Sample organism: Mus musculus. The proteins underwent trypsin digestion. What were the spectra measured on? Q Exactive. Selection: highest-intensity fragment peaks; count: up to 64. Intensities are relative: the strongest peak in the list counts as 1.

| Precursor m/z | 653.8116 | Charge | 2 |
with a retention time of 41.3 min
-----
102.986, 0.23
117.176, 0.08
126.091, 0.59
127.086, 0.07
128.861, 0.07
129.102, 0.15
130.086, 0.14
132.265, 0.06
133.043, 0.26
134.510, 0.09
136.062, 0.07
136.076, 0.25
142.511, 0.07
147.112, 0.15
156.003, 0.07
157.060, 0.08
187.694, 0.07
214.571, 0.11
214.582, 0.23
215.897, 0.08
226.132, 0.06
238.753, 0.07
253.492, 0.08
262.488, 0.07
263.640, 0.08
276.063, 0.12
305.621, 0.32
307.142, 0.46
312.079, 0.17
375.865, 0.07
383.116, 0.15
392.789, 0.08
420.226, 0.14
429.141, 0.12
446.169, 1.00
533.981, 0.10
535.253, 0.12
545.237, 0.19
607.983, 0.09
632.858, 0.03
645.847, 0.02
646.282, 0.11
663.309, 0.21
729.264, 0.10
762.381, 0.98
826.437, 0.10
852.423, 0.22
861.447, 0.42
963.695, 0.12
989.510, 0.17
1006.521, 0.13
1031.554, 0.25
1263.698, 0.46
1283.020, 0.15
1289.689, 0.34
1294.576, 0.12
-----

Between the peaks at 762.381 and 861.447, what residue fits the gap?
The gap equals 99.066 and corresponds to valine (V), which has a residue mass of 99.068.

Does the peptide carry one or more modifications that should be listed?
Yes, the peptide is modified: carbamidomethylation on C1, acetylation on K3 and carbamidomethylation on C9.

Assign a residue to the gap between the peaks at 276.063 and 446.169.
Subtraction gives 170.106, which matches the residue mass of lysine (K) with acetylation (170.106).

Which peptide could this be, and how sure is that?
C[Carbamidomethyl]DK[Acetyl]VVQDLC[Carbamidomethyl]K (confidence 0.99)

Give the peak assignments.
Imm-K(ac)-17 126.091; y1-18 129.102; y1-17 130.086; a1 133.043; y1 147.112; b2 276.063; y2 307.142; y3 420.226; b3-17 429.141; b3 446.169; y4 535.253; b4 545.237; y5-17 646.282; y5 663.309; y6 762.381; y7 861.447; y8 1031.554

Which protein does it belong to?
Electron transfer flavoprotein subunit alpha, mitochondrial (Etfa, Q99LC5), residues 60 to 69.